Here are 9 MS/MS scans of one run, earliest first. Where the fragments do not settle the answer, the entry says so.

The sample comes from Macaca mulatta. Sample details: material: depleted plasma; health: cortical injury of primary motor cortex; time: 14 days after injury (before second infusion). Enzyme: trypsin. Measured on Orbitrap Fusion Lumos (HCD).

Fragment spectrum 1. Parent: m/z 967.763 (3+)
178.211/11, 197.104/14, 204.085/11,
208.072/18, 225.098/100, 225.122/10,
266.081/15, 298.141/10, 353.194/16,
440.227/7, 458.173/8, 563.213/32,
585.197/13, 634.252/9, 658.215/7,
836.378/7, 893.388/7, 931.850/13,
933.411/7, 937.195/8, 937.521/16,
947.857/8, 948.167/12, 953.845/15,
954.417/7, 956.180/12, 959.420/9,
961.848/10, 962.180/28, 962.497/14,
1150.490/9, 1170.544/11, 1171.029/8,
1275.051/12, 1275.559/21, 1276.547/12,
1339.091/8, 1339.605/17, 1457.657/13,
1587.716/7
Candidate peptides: {"SHKSYSC(cam)QVTHEGSTVEKTVAPAEC(cam)S, carrying a sodium ion in place of a proton (+21.982 Da) at an undetermined site": 0.40}
Peak annotations: 197.10 -> a2; 225.10 -> b2; 266.08 -> y2; 353.19 -> b3; 440.23 -> b4; 585.20 -> y5; 959.42 -> b17++; 1275.05 -> y23++; 1275.56 -> y23++ isotope; 1339.09 -> y24++; 1457.66 -> y14

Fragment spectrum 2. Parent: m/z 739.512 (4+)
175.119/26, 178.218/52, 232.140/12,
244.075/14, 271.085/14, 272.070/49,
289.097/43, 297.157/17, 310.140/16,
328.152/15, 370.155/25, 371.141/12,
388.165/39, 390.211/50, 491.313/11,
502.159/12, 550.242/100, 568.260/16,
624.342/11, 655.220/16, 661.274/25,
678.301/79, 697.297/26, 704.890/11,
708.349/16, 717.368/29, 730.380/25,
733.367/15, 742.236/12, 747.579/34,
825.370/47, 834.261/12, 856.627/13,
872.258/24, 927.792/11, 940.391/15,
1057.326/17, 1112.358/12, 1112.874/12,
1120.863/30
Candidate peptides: {"QC(cam)VPTEPC(cam)EDAEDDC(cam)GNDFQC(cam)GTGR with a calcium ion in place of two protons (+37.947 Da) (unlocalised)": 0.40}
Peak annotations: 175.12 -> y1; 232.14 -> y2; 271.09 -> b2-H2O; 272.07 -> b2-NH3; 289.10 -> b2; 310.14 -> int(PTE-H2O); 328.15 -> int(PTE); 370.16 -> b3-H2O; 371.14 -> b3-NH3; 388.17 -> b3; 390.21 -> y4; 550.24 -> y5; 568.26 -> b5-H2O; 661.27 -> y6-NH3; 678.30 -> y6; 697.30 -> b6-H2O; 825.37 -> y7; 940.39 -> y8; 1112.36 -> y19-NH3++; 1120.86 -> y19++

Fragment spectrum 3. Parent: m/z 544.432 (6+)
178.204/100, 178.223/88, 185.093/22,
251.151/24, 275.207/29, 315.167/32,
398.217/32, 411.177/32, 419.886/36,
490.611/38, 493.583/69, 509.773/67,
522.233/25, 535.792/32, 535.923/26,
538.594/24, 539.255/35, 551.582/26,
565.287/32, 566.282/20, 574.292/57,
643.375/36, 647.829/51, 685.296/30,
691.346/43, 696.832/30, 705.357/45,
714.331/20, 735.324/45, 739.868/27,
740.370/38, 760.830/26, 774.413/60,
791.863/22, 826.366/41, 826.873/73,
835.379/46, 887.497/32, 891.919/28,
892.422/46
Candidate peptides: {"WSHPPSC(cam)IKTDC(cam)LSLPSFENAKPM(ox)GEKK picked at isotope +1": 0.80, "WSHPPSC(cam)IKTDC(cam)LSLPSFENAKP(ox)MGEKK picked at isotope +1": 0.05}
Localization is not certain.
Peak annotations for the leading candidate: 185.09 -> int(PS); 275.21 -> y2; 315.17 -> int(GEK); 411.18 -> b3; 493.58 -> y13+++; 509.77 -> y9++; 565.29 -> y10-H2O++; 574.29 -> y10++; 647.83 -> y11++; 691.35 -> y12++; 705.36 -> y6; 735.32 -> b12++; 739.87 -> y13++; 740.37 -> y13++ isotope; 791.86 -> b13++; 826.37 -> b14-H2O++; 826.87 -> b14-NH3++; 835.38 -> b14++; 891.92 -> b15++; 892.42 -> b15++ isotope

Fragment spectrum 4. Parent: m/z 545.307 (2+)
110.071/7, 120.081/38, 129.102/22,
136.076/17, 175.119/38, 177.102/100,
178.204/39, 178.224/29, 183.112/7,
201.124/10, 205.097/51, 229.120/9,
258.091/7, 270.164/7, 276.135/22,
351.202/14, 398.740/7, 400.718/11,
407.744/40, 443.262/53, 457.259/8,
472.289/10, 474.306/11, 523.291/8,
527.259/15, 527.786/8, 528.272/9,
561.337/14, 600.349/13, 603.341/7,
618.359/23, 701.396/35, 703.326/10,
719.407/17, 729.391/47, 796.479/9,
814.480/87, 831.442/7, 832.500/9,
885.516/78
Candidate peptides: {"GFALT(-h2o)GSSVIR": 0.85}
Theoretical neutral mass: 1088.5978 Da
Protein: C4b-binding protein alpha chain (EGK_01711, G7MEQ0)
Order not fixed by the main ion series: G1-F2, S8-I10
Peak annotations: 120.08 -> F immonium; 175.12 -> y1; 177.10 -> a2; 205.10 -> b2; 276.14 -> b3; 351.20 -> y7++; 398.74 -> y8-H2O++; 407.74 -> y8++; 443.26 -> y9++; 474.31 -> y4; 561.34 -> y5; 600.35 -> y6-H2O; 618.36 -> y6; 701.40 -> y7; 814.48 -> y8; 885.52 -> y9

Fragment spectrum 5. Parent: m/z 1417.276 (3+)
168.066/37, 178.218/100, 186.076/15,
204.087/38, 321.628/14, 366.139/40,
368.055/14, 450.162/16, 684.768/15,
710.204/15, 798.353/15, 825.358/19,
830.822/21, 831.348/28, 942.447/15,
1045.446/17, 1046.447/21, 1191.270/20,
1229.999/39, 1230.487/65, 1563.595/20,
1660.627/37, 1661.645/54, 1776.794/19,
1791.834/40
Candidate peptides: {"QSTDAYPDLRSC(cam)VNAIPDQC(cam)SPLPC(cam)NEDGYMSC(cam)KDGK picked at isotope +1": 0.60}
Peak annotations: 825.36 -> y7; 830.82 -> y14++; 1045.45 -> y9; 1046.45 -> y9 isotope; 1563.60 -> y13; 1660.63 -> y14; 1791.83 -> b16

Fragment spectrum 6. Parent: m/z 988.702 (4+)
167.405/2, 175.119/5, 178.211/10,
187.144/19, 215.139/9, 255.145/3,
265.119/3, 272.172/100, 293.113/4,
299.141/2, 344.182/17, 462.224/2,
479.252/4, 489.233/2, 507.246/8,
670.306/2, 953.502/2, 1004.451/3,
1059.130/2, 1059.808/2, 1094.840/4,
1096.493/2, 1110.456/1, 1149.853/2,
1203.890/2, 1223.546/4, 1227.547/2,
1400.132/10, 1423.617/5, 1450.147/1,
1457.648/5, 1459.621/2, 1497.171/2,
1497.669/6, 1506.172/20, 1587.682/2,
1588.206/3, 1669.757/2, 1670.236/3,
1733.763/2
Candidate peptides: {"TIEYYPN(deam)GGLTKNYC(cam)RNPDAEIRPWC(cam)YTMDPR": 0.45, "TIEYYPNGGLTKN(deam)YC(cam)RNPDAEIRPWC(cam)YTMDPR": 0.10, "TIEYYPNGGLTKNYC(cam)RN(deam)PDAEIRPWC(cam)YTMDPR": 0.05}
Peak annotations for the leading candidate: 175.12 -> y1; 187.14 -> a2; 215.14 -> b2; 255.15 -> y2-NH3; 265.12 -> int(YT); 272.17 -> y2; 293.11 -> int(EY); 344.18 -> b3; 479.25 -> a4; 489.23 -> b4-H2O; 507.25 -> b4; 670.31 -> b5; 1094.84 -> y27+++; 1110.46 -> y8-H2O; 1227.55 -> b30+++

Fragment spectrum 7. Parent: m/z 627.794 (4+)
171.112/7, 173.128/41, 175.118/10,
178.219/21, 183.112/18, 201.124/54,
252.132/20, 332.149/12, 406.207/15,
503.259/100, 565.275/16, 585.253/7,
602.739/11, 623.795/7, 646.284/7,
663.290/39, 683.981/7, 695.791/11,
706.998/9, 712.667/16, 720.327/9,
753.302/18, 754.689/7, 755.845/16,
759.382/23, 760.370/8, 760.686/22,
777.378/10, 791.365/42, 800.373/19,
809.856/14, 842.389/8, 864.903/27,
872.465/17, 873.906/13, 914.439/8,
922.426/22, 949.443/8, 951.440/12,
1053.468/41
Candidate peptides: {"EVGSPHGIILDSVDAAFVC(cam)PGSSR with a calcium ion in place of two protons (+37.947 Da) (unlocalised)": 0.90}
Peak annotations: 171.11 -> int(GI); 175.12 -> y1; 201.12 -> a2; 252.13 -> y5++; 332.15 -> y6++; 406.21 -> y4; 503.26 -> y5; 602.74 -> y11++; 663.29 -> y6; 695.79 -> y13++; 712.67 -> y20+++; 720.33 -> b14-H2O++; 753.30 -> y14++; 755.85 -> b15-H2O++; 759.38 -> b8-H2O; 760.69 -> y22+++; 791.37 -> b16-H2O++; 800.37 -> b16++; 809.86 -> y15++; 864.90 -> b17-H2O++; 872.47 -> b9-H2O; 873.91 -> b17++; 914.44 -> b18-H2O++; 951.44 -> y18++

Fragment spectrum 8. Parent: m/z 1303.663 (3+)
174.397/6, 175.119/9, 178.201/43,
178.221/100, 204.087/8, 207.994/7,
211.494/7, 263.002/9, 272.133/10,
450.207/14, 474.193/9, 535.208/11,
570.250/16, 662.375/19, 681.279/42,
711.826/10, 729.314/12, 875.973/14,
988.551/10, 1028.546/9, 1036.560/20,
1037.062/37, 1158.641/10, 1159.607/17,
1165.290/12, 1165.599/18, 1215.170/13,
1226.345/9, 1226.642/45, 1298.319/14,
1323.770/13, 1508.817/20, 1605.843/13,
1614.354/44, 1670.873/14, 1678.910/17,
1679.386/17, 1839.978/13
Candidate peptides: {"AC(cam)PSHQPDISSGLELPFPPGAPTLDNIKNIC(cam)HLRR picked at isotope +1": 0.60}
Peak annotations: 175.12 -> y1; 450.21 -> int(PSHQ); 535.21 -> b5-H2O; 662.38 -> y10++; 681.28 -> b6; 1036.56 -> y18++; 1037.06 -> y18++ isotope; 1215.17 -> y21++; 1605.84 -> y29-NH3++; 1614.35 -> y29++

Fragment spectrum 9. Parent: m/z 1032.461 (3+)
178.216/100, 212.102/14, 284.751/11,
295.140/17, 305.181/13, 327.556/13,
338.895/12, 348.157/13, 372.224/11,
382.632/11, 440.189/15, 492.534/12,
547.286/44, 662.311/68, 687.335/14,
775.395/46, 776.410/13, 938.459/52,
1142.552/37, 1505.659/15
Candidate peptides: {"YTTFEYPNTINFSC(cam)NTGFYLN(deam)GANSAK": 0.60}
Peak annotations: 212.10 -> int(PN); 305.18 -> y3; 348.16 -> b3-H2O; 547.29 -> y6; 662.31 -> y7; 775.40 -> y8; 938.46 -> y9; 1142.55 -> y11